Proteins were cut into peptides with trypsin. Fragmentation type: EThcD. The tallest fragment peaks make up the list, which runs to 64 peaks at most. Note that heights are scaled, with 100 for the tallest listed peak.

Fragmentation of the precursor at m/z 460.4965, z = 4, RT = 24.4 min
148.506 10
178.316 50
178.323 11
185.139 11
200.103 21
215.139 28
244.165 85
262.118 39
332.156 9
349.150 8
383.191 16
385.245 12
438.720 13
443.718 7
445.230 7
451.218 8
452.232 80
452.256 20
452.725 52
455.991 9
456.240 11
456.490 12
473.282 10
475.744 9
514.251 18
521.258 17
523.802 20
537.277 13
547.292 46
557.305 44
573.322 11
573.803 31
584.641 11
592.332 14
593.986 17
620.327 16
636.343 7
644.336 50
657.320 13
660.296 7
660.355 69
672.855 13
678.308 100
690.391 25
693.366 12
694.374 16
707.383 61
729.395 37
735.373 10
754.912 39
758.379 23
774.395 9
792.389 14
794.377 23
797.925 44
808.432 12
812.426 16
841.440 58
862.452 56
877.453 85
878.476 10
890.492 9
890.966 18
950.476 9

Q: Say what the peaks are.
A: 383.19 [z3 +HSR], 694.37 [z6 +TPL], 890.49 [z8 +VP], 523.80 [z9^2 +R], 584.64 [z15^3], 794.38 [c7], 950.48 [c8 +R], 475.74 [c8^2], 573.80 [c10^2 +VP], 672.86 [c12^2 +TP], 729.40 [c13^2 +L], 797.93 [c14^2 +H], 841.44 [c15^2 +S], 693.37 [y6-NH3], 455.99 [precursor-H2O^4], 456.24 [precursor-NH3^4], 456.49 [precursor-NH3^4 isotope]

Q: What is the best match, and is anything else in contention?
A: AHDEVPQRVPTPLHSR, 99%
Looks chimeric with: ITAVQYAR (2+), giving 215.14 [b2], 385.25 [b4], 537.28 [y4], 636.34 [y5], 707.38 [y6], 808.43 [y7]